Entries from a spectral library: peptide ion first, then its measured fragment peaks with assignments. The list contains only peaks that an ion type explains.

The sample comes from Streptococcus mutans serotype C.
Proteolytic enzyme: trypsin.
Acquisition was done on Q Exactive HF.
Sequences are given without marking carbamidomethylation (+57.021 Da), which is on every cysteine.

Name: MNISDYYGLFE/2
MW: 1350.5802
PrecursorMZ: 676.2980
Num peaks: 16
102.055 6 immonium E
104.053 9 immonium M
120.081 100 immonium F
130.050 8 y1-H2O
136.076 16 immonium Y
148.060 23 y1
173.129 2 IS-CO internal
201.123 7 IS internal
246.090 13 b2
277.120 2 y2-H2O
295.129 32 y2
334.177 3 YGL internal
359.173 2 b3
366.128 2 SDY internal
384.154 3 YYG internal
944.387 2 b8
Estimated confidence: 99%

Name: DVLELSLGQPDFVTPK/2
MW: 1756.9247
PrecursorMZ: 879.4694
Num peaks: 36
129.103 7 y1-H2O
147.113 11 y1
173.128 6 LS-CO internal
187.107 47 a2
201.123 11 LS internal
213.086 6 PD internal
213.160 7 VL internal
215.102 79 b2
215.137 13 LE-CO internal
226.155 8 y2-H2O
243.133 69 LE internal
244.165 45 y2
328.186 58 b3
342.201 8 VLE internal
345.212 52 y3
356.217 14 LEL internal
360.155 21 PDF internal
429.233 12 a4
444.281 9 y4
457.228 55 b4
459.223 19 PDFV internal
560.270 23 PDFVT internal
570.316 12 b5
591.351 20 y5
639.333 27 b6-H2O
657.343 11 b6
785.411 6 y7-H2O
803.428 92 y7
913.483 7 y8-H2O
914.465 13 y8-NH3
931.484 10 y8
988.507 100 y9
1101.593 31 y10
1188.624 59 y11
1301.715 26 y12
1430.751 9 y13
Estimated confidence: 99%